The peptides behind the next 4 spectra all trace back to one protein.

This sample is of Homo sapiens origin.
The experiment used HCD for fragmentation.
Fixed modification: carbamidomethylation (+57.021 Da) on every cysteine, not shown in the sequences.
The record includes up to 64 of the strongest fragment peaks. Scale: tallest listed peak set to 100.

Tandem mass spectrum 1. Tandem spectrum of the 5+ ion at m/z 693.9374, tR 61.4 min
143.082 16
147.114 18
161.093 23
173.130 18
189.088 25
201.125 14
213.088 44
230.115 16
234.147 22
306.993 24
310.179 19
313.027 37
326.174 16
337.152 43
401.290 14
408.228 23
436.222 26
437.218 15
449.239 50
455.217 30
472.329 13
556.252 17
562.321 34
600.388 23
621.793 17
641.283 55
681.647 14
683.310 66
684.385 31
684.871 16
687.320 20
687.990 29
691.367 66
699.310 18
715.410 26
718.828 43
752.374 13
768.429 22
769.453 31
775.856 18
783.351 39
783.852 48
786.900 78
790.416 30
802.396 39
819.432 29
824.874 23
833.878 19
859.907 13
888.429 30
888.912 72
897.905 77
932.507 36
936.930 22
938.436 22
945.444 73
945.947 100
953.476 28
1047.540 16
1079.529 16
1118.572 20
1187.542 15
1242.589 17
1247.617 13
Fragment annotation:
* 147.114 = y1 +K
* 234.147 = y2 +S
* 449.239 = y4 +SQ
* 562.321 = y5 +L
* 691.367 = y6 +E
* 819.432 = y7 +Q
* 932.507 = y8 +L
* 1047.540 = y9 +D
* 1118.572 = y10 +A
* 1247.617 = y11 +E
* 786.900 = y14++ +PDL
* 683.310 = b13++
* 718.828 = b14++ +A
* 783.351 = b15++ +E
* 833.878 = b16++ +T
* 897.905 = b17++ +Q
* 802.396 = y7-NH3
* 824.874 = b16-H2O++
* 938.436 = b18-H2O++
* 326.174 = int. PDL
* 455.217 = int. PDLE
* 641.283 = int. PDLEAD
* 783.852 = b15++ isotope
Sequence: PAPGQEREEDQGAAETQVPDLEADLQELSQSK
Est. probability: 0.99

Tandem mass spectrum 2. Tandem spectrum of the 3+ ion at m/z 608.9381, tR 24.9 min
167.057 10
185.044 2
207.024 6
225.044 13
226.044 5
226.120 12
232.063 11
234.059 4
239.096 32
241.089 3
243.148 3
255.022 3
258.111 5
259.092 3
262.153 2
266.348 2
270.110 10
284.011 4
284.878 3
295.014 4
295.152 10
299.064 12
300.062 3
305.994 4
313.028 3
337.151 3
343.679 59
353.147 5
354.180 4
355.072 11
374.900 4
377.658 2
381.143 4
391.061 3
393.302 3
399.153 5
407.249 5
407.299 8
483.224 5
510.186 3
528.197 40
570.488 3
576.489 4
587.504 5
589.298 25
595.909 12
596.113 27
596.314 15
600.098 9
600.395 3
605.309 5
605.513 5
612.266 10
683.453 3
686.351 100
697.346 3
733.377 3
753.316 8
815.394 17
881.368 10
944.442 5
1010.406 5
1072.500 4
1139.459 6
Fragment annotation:
* 262.153 = y2 +SR
* 589.298 = y5 +PTE
* 295.152 = y5++
* 686.351 = y6 +P
* 343.679 = y6++
* 815.394 = y7 +E
* 944.442 = y8 +E
* 1072.500 = y9 +Q
* 270.110 = b3 +PGD
* 399.153 = b4 +E
* 528.197 = b5 +E
* 753.316 = b7 +PQ
* 881.368 = b8 +Q
* 1010.406 = b9 +E
* 1139.459 = b10 +E
* 381.143 = b4-H2O
* 510.186 = b5-H2O
* 226.120 = int. PQ
* 258.111 = int. QE
* 259.092 = int. EE
* 354.180 = int. PQQ
* 483.224 = int. EPQQ
* 612.266 = int. PQQEE
Sequence: PGDEEPQQEEPPTESR
Est. probability: 0.99

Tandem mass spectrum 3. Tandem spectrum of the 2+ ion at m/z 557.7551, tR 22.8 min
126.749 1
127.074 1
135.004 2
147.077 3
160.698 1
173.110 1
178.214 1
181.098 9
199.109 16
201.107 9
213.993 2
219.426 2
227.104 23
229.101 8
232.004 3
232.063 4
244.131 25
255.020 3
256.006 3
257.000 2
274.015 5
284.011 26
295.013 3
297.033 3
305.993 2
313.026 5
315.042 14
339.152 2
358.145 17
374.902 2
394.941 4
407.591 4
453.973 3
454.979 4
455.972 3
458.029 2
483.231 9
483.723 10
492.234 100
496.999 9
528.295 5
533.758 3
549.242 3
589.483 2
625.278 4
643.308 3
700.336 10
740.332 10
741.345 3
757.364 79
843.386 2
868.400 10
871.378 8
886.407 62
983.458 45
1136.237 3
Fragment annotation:
* 147.077 = y1 +Q
* 244.131 = y2 +P
* 528.295 = y4 +RQ
* 700.336 = y6 +GD
* 757.364 = y7 +G
* 886.407 = y8 +E
* 983.458 = y9 +P
* 492.234 = y9++
* 229.101 = b2 +MP
* 358.145 = b3 +E
* 871.378 = b8
* 227.104 = y2-NH3
* 740.332 = y7-NH3
* 868.400 = y8-H2O
* 483.231 = y9-H2O++
* 483.723 = y9-NH3++
* 201.107 = a2
* 843.386 = a8
* 549.242 = precursor-NH3++
Sequence: MPEGGDRQPQ
Est. probability: 0.99

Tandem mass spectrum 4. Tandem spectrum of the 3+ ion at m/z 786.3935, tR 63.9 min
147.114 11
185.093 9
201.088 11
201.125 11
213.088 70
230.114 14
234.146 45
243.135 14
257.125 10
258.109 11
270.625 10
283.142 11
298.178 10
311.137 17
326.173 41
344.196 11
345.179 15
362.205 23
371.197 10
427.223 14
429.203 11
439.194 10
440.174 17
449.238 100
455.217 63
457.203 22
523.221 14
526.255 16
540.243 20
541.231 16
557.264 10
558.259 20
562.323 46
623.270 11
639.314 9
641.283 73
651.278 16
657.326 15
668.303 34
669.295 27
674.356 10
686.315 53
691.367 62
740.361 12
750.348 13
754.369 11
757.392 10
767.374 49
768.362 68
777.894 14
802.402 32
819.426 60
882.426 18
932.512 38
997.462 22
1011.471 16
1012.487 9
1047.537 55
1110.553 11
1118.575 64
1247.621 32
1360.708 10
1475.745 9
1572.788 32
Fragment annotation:
* 147.114 = y1 +K
* 234.146 = y2 +S
* 362.205 = y3 +Q
* 449.238 = y4 +S
* 562.323 = y5 +L
* 691.367 = y6 +E
* 819.426 = y7 +Q
* 932.512 = y8 +L
* 1047.537 = y9 +D
* 1118.575 = y10 +A
* 1247.621 = y11 +E
* 1360.708 = y12 +L
* 1475.745 = y13 +D
* 1572.788 = y14 +P
* 257.125 = b3 +QGA
* 457.203 = b5 +AE
* 558.259 = b6 +T
* 686.315 = b7 +Q
* 997.462 = b10 +VPD
* 1110.553 = b11 +L
* 344.196 = y3-H2O
* 345.179 = y3-NH3
* 802.402 = y7-NH3
* 777.894 = y14-H2O++
* 311.137 = b4-NH3
* 439.194 = b5-H2O
* 540.243 = b6-H2O
* 541.231 = b6-NH3
* 668.303 = b7-H2O
* 767.374 = b8-H2O
* 768.362 = b8-NH3
* 185.093 = int. PD-CO
* 201.088 = int. AE
* 201.125 = int. LS
* 213.088 = int. PD
* 230.114 = int. TQ
* 243.135 = int. LE
* 258.109 = int. QE
* 326.173 = int. PDL
* 371.197 = int. LQE
* 429.203 = int. DLEA
* 455.217 = int. PDLE
* 526.255 = int. PDLEA
* 641.283 = int. PDLEAD
Sequence: QGAAETQVPDLEADLQELSQSK
Est. probability: 0.99

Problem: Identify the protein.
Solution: X antigen family member 3 (XAGE3, Q8WTP9).

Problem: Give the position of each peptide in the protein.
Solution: PGDEEPQQEEPPTESR (29-44), PAPGQEREEDQGAAETQVPDLEADLQELSQSK (46-77), QGAAETQVPDLEADLQELSQSK (56-77), MPEGGDRQPQ (101-110).

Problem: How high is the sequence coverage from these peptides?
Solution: Coverage 52% (58/111 residues).